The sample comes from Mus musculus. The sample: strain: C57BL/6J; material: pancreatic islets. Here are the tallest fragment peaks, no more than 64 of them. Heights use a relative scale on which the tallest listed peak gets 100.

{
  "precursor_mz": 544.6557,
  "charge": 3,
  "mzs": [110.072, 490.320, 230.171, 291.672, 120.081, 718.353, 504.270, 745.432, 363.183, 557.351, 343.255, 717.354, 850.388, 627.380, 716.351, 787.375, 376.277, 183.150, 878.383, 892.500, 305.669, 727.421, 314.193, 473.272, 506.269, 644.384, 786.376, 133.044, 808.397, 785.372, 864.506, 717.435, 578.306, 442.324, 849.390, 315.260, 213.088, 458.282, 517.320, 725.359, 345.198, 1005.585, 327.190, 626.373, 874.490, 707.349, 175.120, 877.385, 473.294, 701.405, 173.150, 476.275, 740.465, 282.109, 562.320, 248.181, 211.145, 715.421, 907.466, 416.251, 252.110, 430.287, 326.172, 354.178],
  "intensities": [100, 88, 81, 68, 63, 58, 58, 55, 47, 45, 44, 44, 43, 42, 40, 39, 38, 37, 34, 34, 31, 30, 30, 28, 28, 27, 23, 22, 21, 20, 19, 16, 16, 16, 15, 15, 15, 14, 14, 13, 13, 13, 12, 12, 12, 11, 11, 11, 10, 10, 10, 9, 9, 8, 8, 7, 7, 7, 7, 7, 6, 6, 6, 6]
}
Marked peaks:
mz,ion
110.072,imm. H
120.081,imm. F
230.171,intact tag
252.110,int(HN)
314.193,y3++
315.260,a1+
343.255,b1+
376.277,y1+
442.324,b2+
473.294,y2-NH3+
490.320,y2+
557.351,b3+
626.373,b4-H2O+
627.380,y3+
644.384,b4+
717.435,a5+
727.421,b5-H2O+
740.465,y4+
745.432,b5+
864.506,a6+
874.490,b6-H2O+
892.500,b6+
1005.585,b7+
Candidate peptides:
#1 [TMT6plex]-LVN[Deamidated]STFLHNK[TMT6plex], probability 0.99
PTMs: a TMT 6/10/11-plex tag on the N-terminus, deamidation on N3 and a TMT 6/10/11-plex tag on K10 | Elemental formula: C69[13C]8H124N16[15N]2O20 | Bond coverage: 9 of 9 | Protein match: Synaptic vesicle glycoprotein 2A (Sv2a, Q9JIS5)